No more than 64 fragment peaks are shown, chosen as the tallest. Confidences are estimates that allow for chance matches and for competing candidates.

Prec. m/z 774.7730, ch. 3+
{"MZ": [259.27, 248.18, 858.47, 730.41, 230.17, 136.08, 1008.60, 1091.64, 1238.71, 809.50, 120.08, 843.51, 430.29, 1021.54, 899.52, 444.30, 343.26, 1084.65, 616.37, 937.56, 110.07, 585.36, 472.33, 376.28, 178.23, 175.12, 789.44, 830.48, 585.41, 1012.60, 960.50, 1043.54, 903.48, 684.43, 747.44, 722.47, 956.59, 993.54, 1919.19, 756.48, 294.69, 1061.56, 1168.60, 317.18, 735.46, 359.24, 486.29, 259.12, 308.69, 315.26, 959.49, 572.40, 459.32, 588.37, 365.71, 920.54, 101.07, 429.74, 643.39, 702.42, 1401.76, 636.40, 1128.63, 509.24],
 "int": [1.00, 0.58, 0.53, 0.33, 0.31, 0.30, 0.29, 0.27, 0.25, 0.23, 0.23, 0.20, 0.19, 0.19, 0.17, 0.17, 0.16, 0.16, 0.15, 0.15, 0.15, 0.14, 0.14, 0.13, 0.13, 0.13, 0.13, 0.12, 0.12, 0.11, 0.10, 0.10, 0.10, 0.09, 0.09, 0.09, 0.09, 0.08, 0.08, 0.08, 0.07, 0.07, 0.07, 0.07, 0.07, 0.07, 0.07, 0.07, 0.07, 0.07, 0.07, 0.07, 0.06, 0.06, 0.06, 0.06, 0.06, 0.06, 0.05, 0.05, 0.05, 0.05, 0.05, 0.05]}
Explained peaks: 376.28 -> y1 +K(tmt); 636.40 -> y3 +LM(ox); 486.29 -> b2 +(tmt)-QQ; 585.36 -> b3 +V; 684.43 -> b4 +V; 899.52 -> b6 +SQ; 1012.60 -> b7 +L; 459.32 -> y2-CH4SO; 572.40 -> y3-CH4SO; 735.46 -> y4-CH4SO; 101.07 -> Q immonium; 136.08 -> Y immonium; 230.17 -> whole tag
Best hit: (tmt)-QQVVSQLVQGVQYLM(ox)K(tmt), highly likely
Mods: a TMT 6/10/11-plex tag on the N-terminus, oxidation on M15 and a TMT 6/10/11-plex tag on K16
Elemental formula: C98[13C]8H178N24[15N]2O29S
Precursor error: -9.1 ppm
Backbone bonds with an ion: 7 of 15
Measured neutral mass: 2321.297 Da
Likely interfering peptide: (tmt)-ISWNQYFM(ox)AQSHLLALR (3+, m/z 775.08): 175.12 -> y1; 359.24 -> y3; 430.29 -> b2; 472.33 -> y4; 585.41 -> y5; 616.37 -> b3; 722.47 -> y6; 730.41 -> b4; 809.50 -> y7; 858.47 -> b5; 937.56 -> y8; 1008.60 -> y9; 1021.54 -> b6; 1168.60 -> b7

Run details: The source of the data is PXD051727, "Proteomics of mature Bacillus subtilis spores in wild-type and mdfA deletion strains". Sample from Bacillus subtilis PY79. Sample details: strain: PY79; material: mature spores; extract: high pH reversed-phase peptide fraction; fraction: 8. The proteins were cleaved with trypsin. For these measurements the instrument was Orbitrap Fusion.